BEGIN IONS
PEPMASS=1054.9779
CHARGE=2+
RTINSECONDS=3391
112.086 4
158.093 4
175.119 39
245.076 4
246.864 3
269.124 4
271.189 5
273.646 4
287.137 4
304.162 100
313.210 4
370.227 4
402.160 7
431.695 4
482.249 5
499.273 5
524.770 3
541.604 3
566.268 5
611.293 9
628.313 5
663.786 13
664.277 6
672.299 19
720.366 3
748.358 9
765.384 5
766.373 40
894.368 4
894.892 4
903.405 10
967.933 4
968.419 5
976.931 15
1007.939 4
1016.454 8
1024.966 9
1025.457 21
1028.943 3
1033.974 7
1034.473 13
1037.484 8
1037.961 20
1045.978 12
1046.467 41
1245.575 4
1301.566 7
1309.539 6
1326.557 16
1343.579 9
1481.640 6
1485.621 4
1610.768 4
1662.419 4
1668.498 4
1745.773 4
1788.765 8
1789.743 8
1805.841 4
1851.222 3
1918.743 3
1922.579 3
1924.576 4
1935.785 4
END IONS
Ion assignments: 112.086 -> imm(R-NH3), 158.093 -> y(1)-NH3, 175.119 -> y(1), 245.076 -> internal-DE, 287.137 -> y(2)-NH3, 304.162 -> y(2), 313.210 -> b(2), 370.227 -> b(3), 402.160 -> y(3)-NH3, 482.249 -> b(4)-NH3, 499.273 -> b(4), 611.293 -> b(5)-NH3, 628.313 -> b(5), 663.786 -> b(10)-NH3++, 664.277 -> y(10)-NH3++, 672.299 -> b(10)++, 748.358 -> b(6)-NH3, 765.384 -> b(6), 766.373 -> y(6), 894.892 -> b(14)-NH3++, 903.405 -> b(14)++, 967.933 -> b(15)++, 968.419 -> y(15)-NH3++, 976.931 -> y(15)++, 1045.978 -> precursor-H2O++, 1046.467 -> precursor-NH3++, 1326.557 -> b(10)-NH3, 1343.579 -> b(10), 1481.640 -> y(11), 1788.765 -> b(14)-NH3
Possible sequences:
- RRGEEHNWYDLSFDER [high]
Mods: none
Elemental formula: C91H129N29O30
Theoretical neutral mass: 2107.9460 Da
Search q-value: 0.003
Order taken from the database: N7-D10, L11-D14

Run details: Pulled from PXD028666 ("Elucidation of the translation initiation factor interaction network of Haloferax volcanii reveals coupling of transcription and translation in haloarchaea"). Sampled organism(s): Haloferax volcanii. Digestion was done with trypsin. Instrument = LTQ Orbitrap Velos; fragmentation = HCD.